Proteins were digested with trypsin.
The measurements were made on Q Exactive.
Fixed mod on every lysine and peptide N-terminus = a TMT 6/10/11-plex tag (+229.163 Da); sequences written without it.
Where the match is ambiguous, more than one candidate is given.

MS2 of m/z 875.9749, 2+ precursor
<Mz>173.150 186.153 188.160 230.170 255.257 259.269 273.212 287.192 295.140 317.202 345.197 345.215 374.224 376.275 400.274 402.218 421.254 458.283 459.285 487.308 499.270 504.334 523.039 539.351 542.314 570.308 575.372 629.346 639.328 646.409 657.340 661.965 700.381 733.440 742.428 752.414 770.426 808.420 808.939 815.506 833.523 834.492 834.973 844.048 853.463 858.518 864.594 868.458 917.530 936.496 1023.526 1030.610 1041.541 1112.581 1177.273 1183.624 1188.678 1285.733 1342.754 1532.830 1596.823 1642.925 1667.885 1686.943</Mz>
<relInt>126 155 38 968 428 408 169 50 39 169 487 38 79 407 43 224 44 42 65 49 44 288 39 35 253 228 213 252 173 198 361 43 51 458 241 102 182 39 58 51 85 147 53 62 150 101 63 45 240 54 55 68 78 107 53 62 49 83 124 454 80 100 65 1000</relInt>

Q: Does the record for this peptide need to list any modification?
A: Yes. Modification entry: oxidation on M7.

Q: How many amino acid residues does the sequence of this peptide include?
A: Peptide length = 13 residues.

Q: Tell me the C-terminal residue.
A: That is lysine (K).

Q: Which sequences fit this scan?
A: DGPASLM[Oxidation]TSAAQK
Confidence: confident, 99%
Other candidates: none found

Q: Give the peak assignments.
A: tag ion = 230.170, b(1) = 345.197, y(5) = 733.440, y(1) = 376.275, b(5) = 657.340, y(2) = 504.334, a(4) = 542.314, a(5) = 629.346, a(6) = 742.428, y(7)-CH4SO = 917.530, b(4) = 570.308, b(2) = 402.218, y(3) = 575.372, y(4) = 646.409, b(6) = 770.426, b(5)-H2O = 639.328, a(1) = 317.202, b(7)-CH4SO = 853.463, y(6) = 834.492, y(12)-CH4SO = 1342.754, b(10)-CH4SO = 1112.581, b(6)-H2O = 752.414, y(11)-CH4SO = 1285.733, a(2) = 374.224, b(9)-CH4SO = 1041.541, y(8)-CH4SO = 1030.610, y(2)-NH3 = 487.308, y(10)-CH4SO = 1188.678, b(3) = 499.270

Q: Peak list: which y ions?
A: y1, y2, y3, y4, y5 and y6.

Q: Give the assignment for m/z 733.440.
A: The annotation at m/z 733.440 is y(5), which stands for the last 5 residues (SAAQK), charge 1+.